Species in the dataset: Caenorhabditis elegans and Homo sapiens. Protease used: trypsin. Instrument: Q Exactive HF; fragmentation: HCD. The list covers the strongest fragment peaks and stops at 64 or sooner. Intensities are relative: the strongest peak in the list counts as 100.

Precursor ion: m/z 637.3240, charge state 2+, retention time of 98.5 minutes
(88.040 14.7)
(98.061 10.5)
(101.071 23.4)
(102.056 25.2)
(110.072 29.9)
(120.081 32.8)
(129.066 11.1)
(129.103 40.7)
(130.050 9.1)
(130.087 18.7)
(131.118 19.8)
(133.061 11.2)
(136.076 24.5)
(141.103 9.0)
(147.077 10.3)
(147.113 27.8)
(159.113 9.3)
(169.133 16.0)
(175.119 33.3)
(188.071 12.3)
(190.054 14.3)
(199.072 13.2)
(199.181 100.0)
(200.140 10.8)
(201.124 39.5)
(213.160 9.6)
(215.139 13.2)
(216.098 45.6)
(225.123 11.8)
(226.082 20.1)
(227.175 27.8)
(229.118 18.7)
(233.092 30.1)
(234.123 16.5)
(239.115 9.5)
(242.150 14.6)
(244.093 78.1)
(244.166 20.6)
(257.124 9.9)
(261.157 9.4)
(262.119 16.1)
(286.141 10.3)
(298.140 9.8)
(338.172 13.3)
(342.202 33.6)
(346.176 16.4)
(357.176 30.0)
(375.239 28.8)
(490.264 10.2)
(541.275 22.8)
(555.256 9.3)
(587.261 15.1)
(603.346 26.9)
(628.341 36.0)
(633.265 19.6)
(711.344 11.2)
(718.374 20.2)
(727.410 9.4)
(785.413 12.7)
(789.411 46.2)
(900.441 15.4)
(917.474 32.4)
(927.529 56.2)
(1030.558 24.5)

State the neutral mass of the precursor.
It is 1272.633 Da, since (m/z − 1.00728) × 2 gives that value.

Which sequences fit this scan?
NELQADIDSLR (0.99)

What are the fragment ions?
88.040 is Imm-D, 101.071 is Imm-Q, 102.056 is Imm-E, 175.119 is y1, 216.098 is a2, 226.082 is b2-18, 244.093 is b2, 357.176 is b3, 375.239 is y3, 490.264 is y4, 603.346 is y5, 718.374 is y6, 789.411 is y7, 900.441 is y8-17, 917.474 is y8, 1030.558 is y9